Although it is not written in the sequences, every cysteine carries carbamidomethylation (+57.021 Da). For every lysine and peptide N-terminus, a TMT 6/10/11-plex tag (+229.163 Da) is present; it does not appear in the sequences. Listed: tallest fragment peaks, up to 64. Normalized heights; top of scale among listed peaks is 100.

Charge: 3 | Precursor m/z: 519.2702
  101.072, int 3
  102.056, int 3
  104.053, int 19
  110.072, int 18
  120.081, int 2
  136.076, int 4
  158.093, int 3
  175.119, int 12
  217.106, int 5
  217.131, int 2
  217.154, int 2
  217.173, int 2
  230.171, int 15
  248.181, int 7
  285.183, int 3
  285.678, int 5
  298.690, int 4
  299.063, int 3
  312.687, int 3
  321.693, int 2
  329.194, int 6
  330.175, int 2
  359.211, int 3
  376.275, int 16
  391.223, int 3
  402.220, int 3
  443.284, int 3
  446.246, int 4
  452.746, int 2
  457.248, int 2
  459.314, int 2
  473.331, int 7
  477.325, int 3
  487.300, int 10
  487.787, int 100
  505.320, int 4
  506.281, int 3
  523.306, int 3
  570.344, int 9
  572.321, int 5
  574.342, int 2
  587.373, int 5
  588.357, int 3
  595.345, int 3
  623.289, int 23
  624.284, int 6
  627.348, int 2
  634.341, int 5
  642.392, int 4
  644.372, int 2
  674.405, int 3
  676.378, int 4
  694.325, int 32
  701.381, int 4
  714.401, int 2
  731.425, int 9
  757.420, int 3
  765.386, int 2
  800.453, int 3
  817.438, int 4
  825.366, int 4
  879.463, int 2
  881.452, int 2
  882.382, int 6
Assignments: 101.072 = Imm-Q, 104.053 = Imm-M, 136.076 = Imm-Y, 230.171 = tag ion, 285.183 = y3-H2O^2+, 285.678 = y3-NH3^2+, 329.194 = y4-NH3^2+, 376.275 = y1, 459.314 = y2, 570.344 = y3-NH3, 587.373 = y3, 623.289 = b3, 674.405 = y4, 694.325 = b4, 714.401 = y5-NH3, 731.425 = y5, 825.366 = b5, 882.382 = b6
Call: DYDAMGSQT(-h2o)K - 0.50; DYDAMGS(-h2o)QTK - 0.35
These differ only in where the modification sits.
Source protein: RuvB-like helicase (Ruvbl2, A0A8I6AAZ0)
Protein's organism: Rattus norvegicus

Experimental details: Species sampled: Rattus norvegicus. Recorded for this sample: material: adenohypophysis; multiplexed conditions: negative control and GnRH (gonadorelin) treated. Proteins were subjected to digestion with trypsin. Spectra from Q Exactive HF, fragmentation method HCD.